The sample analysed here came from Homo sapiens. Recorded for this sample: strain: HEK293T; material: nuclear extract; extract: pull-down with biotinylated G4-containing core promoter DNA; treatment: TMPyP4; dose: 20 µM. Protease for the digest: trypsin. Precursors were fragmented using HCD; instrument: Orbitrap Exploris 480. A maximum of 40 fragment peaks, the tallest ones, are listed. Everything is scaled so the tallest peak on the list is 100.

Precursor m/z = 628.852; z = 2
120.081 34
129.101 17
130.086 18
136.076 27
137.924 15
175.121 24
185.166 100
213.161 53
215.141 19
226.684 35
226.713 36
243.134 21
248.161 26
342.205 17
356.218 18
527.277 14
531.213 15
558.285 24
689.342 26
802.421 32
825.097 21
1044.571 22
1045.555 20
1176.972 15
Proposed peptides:
  VLELLMYFTK (prob. 0.99)
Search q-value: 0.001 | Organism: Homo sapiens | Neutral mass: 1255.689 Da
Peak annotations:
120.081 34 imm F
129.101 17 n/a
130.086 18 y1-NH3
136.076 27 imm Y
137.924 15 n/a
175.121 24 n/a
185.166 100 a2
213.161 53 b2
215.141 19 LE-CO internal
226.684 35 n/a
226.713 36 n/a
243.134 21 LE internal
248.161 26 y2
342.205 17 b3
356.218 18 LEL internal
527.277 14 n/a
531.213 15 n/a
558.285 24 n/a
689.342 26 y5
802.421 32 y6
825.097 21 n/a
1044.571 22 n/a
1045.555 20 n/a
1176.972 15 n/a